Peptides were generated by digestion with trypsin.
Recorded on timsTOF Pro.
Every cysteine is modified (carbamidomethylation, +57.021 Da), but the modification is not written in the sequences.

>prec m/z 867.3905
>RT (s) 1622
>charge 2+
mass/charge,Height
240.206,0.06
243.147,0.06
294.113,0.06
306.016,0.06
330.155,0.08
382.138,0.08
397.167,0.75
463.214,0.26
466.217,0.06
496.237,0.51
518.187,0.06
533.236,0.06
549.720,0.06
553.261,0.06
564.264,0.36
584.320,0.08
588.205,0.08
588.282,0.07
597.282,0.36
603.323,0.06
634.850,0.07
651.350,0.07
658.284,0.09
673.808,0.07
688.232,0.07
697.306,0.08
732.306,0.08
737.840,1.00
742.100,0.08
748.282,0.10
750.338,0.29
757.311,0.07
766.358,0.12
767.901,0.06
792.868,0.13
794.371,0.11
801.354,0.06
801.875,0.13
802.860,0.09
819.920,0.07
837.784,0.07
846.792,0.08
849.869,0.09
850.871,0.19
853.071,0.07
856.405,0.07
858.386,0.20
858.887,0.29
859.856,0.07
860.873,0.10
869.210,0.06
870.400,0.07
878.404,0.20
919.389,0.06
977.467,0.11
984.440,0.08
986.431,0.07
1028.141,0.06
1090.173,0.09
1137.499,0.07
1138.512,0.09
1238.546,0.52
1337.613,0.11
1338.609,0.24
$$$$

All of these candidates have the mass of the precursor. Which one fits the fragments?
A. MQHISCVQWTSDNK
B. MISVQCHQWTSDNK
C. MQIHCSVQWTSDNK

It is A, MQHISCVQWTSDNK.

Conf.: high, 99%
Labelled peaks: y2-H2O (243.147), b3 (397.167), y4 (463.214), y5 (564.264), b5 (597.282), y12++ (737.840), y6 (750.338), b6 (757.311), y13-H2O++ (792.868), y13++ (801.875), parent-H2O++ (858.386), parent-H2O++ iso1 (858.887), y7 (878.404), y8 (977.467), b8 (984.440), y9 (1137.499), y9 iso1 (1138.512), y11 (1337.613)